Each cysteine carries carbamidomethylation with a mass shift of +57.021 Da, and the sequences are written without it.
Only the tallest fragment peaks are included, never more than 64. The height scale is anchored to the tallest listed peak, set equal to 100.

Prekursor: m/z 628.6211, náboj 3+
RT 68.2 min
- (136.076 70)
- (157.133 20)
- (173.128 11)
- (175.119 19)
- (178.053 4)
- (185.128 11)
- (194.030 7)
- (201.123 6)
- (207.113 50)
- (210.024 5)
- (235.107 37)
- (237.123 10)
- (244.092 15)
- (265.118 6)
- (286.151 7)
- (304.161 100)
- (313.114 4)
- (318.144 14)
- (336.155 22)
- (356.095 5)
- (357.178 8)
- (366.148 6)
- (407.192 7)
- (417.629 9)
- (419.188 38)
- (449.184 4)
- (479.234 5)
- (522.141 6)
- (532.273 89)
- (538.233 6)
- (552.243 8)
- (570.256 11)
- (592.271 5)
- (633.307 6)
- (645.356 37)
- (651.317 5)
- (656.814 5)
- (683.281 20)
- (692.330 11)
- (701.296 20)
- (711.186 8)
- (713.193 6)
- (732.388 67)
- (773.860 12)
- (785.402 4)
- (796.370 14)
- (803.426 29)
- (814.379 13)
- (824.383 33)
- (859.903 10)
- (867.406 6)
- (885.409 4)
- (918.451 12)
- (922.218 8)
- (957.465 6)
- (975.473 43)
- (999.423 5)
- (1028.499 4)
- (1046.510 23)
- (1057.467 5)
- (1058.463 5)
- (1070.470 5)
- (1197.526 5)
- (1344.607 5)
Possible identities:
  YATYAMLAGDASILDER and an aluminium ion in place of three protons (+23.958 Da), position not fixed by the fragments (90%)
Source protein: Allophycocyanin beta chain (apcB, Q01952) | Residues: 91-107
Annotated peaks:
immonium Y 136.076
int. LA-CO 157.133
int. SI-CO 173.128
y1 175.119
int. LA 185.128
int. SI 201.123
a2 207.113
b2 235.107
int. TY-CO 237.123
int. TY 265.118
y2-H2O 286.151
y2 304.161
b3-H2O 318.144
b3 336.155
int. YAM 366.148
int. ATYA 407.192
y3 419.188
int. YAML 479.234
y4 532.273
b5-H2O 552.243
b5 570.256
y5 645.356
b6-H2O 683.281
b6 701.296
y6 732.388
b7-H2O 796.370
y7 803.426
b7 814.379
b8-H2O 867.406
b8 885.409
y9 999.423
y10 1070.470

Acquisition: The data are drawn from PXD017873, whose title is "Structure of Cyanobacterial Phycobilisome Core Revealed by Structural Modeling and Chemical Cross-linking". This one is from Synechocystis sp. PCC 6803 substr. GT-S. Digestion: trypsin. Note that the instrument was Q Exactive HF.